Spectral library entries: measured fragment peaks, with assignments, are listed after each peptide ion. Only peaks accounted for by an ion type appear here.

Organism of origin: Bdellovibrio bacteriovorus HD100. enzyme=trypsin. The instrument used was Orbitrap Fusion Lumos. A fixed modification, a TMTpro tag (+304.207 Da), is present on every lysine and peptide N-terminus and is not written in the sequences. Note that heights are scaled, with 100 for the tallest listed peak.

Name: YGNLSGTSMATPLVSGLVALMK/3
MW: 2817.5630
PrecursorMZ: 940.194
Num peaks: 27
183.149 12 int(PL-CO)
211.144 29 int(PL)
310.212 19 int(PLV)
397.242 12 int(PLVS)
451.319 100 y1
468.279 10 b1
567.350 9 int(PLVSGL)
582.358 94 y2
639.342 17 b3
695.444 60 y3
752.425 30 b4
766.479 69 y4
839.458 23 b5
865.551 22 y5
896.483 12 b6
997.526 18 b7
1035.653 10 y7
1066.549 21 b8-H2O
1084.554 16 b8
1122.683 25 y8
1215.595 19 b9
1216.602 19 b9 iso1
1286.636 31 b10
1369.685 13 b11-H2O
1370.672 12 b11-NH3
1387.675 67 b11
1431.897 10 y11
Conf.: confident, 99%

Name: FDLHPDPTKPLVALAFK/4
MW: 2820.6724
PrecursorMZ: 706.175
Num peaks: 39
110.071 42 immonium H
211.144 8 int(PL)
213.087 9 int(PD)
251.150 9 int(LH)
299.698 3 y2++
305.214 12 whole tag
310.212 7 int(PLV)
350.146 3 int(HPD)
381.250 6 int(PLVA)
409.230 24 b4++
451.320 42 y1
452.282 6 b1
457.759 3 b5++
463.229 5 int(DLHP)
515.269 51 b6++
553.983 13 b9+++
567.309 100 b2
598.388 55 y2
631.410 22 int(PTK)
657.052 12 b12+++
669.425 60 y3
680.393 97 b3
718.428 4 b14+++
718.761 8 b14+++ iso1
782.509 23 y4
789.457 22 a4
798.027 6 y9++
817.451 47 b4
841.549 6 int(PTKPL)
843.487 18 int(PDPTK)
853.546 31 y5
897.080 33 y11++
940.620 7 int(PTKPLV)
952.616 10 y6
954.602 3 y12++
985.073 4 b12++
1003.120 11 y13++
1029.532 14 b6
1162.751 23 y8
Conf.: confident, 99%

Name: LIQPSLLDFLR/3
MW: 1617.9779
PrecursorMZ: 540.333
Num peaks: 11
120.080 71 immonium F
175.119 31 y1
305.214 40 whole tag
418.297 100 b1
435.270 22 y3
531.382 76 b2
659.438 17 b3
663.382 32 y5
776.467 20 y6
863.495 29 y7
960.550 38 y8
Conf.: confident, 99%

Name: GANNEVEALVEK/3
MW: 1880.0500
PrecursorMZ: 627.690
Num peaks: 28
201.087 4 int(EA)
201.123 3 int(EV-CO)
213.159 2 int(LV)
229.118 14 int(EV)
244.092 6 int(NE)
300.155 5 int(VEA)
305.214 8 whole tag
362.235 10 b1
433.273 12 b2
451.319 52 y1
547.315 27 b3
562.352 12 y2-H2O
580.362 87 y2
644.332 3 b4-NH3
661.358 38 b4
679.430 52 y3
762.405 7 a5
773.373 5 b5-NH3
790.400 100 b5
792.514 14 y4
861.474 2 a6
863.550 8 y5
872.440 3 b6-NH3
889.468 15 b6
992.594 7 y6
1018.511 15 b7
1089.547 17 b8
1202.636 2 b9
Conf.: confident, 99%

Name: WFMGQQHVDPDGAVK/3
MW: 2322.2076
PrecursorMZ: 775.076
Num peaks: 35
110.071 46 immonium H
209.139 5 int(HV-CO)
237.134 5 int(HV)
257.124 4 int(QQ)
305.214 12 whole tag
352.161 14 int(HVD)
451.319 59 y1
463.299 9 a1
491.294 18 b1
550.388 25 y2
601.791 6 b7-NH3++
610.303 51 b7++
621.344 6 y9++
621.427 4 y3
638.361 29 b2
659.838 14 b8++
678.446 43 y4
708.836 15 b9-NH3++
717.350 81 b9++
769.401 39 b3
793.473 12 y5
823.388 6 b11++
826.422 20 b4
851.903 4 b12++
887.422 4 b13++
890.525 100 y6
926.485 10 a5
936.958 5 b14++
954.481 46 b5
1005.554 39 y7
1054.548 11 a6
1082.539 69 b6
1104.621 9 y8
1219.604 7 b7
1433.696 7 b9
Conf.: confident, 99%